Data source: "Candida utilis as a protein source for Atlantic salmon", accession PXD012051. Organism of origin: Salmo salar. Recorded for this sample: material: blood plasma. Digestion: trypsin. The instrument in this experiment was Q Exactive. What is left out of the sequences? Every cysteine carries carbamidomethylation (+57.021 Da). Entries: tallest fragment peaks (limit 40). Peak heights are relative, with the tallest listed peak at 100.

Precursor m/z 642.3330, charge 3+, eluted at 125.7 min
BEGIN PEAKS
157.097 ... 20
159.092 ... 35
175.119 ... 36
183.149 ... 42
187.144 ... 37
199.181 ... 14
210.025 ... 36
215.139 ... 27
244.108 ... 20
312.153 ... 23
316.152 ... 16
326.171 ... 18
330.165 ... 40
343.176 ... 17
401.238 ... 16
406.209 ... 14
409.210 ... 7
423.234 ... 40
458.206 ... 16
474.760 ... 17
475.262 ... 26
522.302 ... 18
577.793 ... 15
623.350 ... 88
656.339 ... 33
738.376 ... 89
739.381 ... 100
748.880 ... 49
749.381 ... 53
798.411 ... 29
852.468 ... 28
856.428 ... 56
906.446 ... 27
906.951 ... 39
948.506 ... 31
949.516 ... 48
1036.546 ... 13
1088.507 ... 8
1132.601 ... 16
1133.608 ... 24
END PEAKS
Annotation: no ion series assigned
Ranking: unidentified
Precursor neutral mass: 1923.977 Da